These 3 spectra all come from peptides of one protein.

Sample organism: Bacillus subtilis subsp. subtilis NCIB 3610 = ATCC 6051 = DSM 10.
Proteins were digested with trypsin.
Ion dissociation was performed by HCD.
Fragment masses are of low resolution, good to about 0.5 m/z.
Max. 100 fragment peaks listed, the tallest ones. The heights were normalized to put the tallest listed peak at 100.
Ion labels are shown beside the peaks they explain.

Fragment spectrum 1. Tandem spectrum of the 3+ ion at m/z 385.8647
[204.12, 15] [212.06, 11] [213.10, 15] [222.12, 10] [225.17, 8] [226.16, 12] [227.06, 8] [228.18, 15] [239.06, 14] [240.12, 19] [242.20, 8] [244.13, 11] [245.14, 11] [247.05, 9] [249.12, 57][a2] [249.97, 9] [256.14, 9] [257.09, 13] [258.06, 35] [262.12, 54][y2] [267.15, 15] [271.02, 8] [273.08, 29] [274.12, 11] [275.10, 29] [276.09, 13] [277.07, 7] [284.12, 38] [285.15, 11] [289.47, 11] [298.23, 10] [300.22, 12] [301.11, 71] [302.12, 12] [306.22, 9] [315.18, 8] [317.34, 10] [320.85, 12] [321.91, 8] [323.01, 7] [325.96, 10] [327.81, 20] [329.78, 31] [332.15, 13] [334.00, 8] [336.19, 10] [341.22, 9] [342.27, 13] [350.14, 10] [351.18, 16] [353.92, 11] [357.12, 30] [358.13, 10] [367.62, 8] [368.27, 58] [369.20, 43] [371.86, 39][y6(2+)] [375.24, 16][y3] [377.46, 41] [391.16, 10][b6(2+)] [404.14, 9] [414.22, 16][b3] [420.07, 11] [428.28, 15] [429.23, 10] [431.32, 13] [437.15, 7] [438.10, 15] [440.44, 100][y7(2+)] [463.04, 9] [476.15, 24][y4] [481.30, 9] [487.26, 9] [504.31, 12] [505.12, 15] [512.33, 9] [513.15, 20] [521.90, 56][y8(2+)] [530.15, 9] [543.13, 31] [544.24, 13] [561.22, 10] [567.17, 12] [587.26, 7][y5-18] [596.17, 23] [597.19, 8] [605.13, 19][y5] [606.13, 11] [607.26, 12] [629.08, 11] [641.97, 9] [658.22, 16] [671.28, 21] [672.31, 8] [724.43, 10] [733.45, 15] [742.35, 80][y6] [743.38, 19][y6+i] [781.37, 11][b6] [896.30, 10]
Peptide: LYHHETIDK
Reliability: 0.99

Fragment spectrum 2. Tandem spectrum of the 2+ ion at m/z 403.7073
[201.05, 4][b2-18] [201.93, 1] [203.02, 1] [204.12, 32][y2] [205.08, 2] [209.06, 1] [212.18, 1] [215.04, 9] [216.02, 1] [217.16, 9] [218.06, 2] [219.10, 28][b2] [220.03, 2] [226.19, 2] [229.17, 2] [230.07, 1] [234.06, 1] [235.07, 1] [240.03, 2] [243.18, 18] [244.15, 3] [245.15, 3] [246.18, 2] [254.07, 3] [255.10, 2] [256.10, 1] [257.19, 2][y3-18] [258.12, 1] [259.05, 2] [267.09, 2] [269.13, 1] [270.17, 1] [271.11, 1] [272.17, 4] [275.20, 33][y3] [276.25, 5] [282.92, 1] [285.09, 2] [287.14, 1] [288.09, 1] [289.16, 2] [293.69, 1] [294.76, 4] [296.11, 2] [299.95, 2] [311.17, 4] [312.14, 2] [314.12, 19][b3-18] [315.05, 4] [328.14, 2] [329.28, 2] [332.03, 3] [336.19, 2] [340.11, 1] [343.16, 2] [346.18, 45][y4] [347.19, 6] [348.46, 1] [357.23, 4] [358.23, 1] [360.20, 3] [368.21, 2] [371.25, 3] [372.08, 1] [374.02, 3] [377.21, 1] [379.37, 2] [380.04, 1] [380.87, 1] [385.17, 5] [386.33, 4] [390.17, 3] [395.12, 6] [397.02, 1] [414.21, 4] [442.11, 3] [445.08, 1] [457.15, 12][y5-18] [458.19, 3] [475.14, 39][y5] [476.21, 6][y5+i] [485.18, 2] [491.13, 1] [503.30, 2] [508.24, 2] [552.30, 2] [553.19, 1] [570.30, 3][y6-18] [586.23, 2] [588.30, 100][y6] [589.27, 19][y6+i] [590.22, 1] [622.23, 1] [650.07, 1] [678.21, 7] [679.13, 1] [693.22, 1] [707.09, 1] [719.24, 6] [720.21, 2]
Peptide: SMLEAAGK
Reliability: 0.99

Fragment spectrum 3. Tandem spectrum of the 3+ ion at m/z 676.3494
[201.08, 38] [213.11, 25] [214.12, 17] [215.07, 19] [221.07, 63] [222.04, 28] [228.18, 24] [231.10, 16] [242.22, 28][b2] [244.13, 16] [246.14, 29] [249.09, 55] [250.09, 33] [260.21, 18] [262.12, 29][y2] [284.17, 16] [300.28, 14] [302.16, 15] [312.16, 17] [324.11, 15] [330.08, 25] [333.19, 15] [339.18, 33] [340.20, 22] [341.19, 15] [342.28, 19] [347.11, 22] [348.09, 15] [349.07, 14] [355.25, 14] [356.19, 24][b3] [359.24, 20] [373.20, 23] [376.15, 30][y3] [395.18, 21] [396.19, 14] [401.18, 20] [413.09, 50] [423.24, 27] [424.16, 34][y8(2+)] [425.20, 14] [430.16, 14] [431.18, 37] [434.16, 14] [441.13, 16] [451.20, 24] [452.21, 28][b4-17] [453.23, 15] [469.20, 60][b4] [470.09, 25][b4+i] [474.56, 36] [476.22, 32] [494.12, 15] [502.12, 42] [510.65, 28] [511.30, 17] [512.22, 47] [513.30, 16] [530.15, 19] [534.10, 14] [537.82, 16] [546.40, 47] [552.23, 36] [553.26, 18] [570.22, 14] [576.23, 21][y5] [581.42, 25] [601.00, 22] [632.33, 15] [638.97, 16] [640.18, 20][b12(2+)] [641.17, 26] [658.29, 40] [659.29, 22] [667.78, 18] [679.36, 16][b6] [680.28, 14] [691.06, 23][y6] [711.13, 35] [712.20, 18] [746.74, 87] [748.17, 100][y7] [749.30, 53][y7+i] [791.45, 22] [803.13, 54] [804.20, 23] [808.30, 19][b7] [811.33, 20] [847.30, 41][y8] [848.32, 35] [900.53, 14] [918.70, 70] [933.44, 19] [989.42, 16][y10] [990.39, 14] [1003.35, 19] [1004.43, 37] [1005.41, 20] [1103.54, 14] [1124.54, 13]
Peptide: QLNIPLEETAAVGDSLNDK
Reliability: 0.99

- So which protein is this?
  Phosphatase YwpJ (ywpJ, P94592).

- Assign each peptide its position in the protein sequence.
  LYHHETIDK (76-84), QLNIPLEETAAVGDSLNDK (224-242), SMLEAAGK (243-250).

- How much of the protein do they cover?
  The protein has 285 residues and they cover 36 of them (13%).